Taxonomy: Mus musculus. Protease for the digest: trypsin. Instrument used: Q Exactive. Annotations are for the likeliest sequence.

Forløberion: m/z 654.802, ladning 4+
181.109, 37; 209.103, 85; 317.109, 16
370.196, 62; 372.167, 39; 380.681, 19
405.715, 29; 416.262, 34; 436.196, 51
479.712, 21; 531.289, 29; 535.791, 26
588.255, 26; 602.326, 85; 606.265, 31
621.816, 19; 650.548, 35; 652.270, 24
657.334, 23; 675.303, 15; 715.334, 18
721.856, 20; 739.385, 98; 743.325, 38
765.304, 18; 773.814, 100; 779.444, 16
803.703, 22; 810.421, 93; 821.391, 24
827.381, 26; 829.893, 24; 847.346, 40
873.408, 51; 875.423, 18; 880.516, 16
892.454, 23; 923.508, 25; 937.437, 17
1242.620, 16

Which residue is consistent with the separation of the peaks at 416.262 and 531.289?
The two peaks differ by 115.027; this matches aspartate (D), residue mass 115.027.

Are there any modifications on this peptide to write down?
No modification to report.

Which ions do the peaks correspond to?
ion	m/z
b14 2+	773.814
y6	739.385
y7	810.421
b2	209.103
y5	602.326
y6 2+	370.196
b7 2+	436.196
y16 2+	873.408
b15 2+	847.346
b3	372.167
b6	743.325
a2	181.109
prec-NH3 4+	650.548
y3	416.262
b5	606.265
y7 2+	405.715
y4	531.289
y9 2+	535.791
b5-H2O	588.255
y8	923.508
b11 2+	652.270
y15 2+	829.893
y12 2+	657.334
b8 2+	479.712
y13 2+	721.856
y11 2+	621.816
a6	715.334
b14-NH3 2+	765.304
y17 2+	937.437
y11	1242.620

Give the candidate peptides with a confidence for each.
HAYSFHQSSEEAGDFLAHADLQR, almost certain, 99%

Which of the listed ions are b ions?
b2, b3, b5, b6, b7, b8, b11, b14 and b15.